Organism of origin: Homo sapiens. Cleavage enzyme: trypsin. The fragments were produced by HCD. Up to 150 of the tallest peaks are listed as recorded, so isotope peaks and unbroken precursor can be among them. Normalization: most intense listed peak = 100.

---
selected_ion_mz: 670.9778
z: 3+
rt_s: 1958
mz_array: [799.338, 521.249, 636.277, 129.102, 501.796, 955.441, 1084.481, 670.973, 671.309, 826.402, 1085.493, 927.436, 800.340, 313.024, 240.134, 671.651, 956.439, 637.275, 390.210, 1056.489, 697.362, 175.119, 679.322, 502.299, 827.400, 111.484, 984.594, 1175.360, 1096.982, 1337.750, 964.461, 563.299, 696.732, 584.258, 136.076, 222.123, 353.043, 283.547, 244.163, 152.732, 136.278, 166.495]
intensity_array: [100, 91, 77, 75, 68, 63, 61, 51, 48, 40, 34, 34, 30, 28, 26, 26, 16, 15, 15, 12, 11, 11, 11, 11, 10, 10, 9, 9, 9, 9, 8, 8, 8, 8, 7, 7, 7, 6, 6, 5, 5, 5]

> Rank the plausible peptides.
(ac)-SNPRSLEEEKYDMSGAR (high)

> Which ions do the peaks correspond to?
136.08 (imm(Y)) | 175.12 (y1) | 390.21 (y4) | 521.25 (y5) | 584.26 (y10-H2O^2) | 636.28 (y6) | 637.28 (y6 M+1) | 670.97 (p^3) | 671.31 (p^3 M+1) | 679.32 (b11-H2O^2) | 697.36 (b6) | 799.34 (y7) | 800.34 (y7 M+1) | 826.40 (b7) | 827.40 (b7 M+1) | 927.44 (y8) | 955.44 (b8) | 956.44 (b8 M+1) | 1056.49 (a9) | 1084.48 (b9) | 1085.49 (b9 M+1)

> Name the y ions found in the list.
y1, y4, y5, y6, y7 and y8.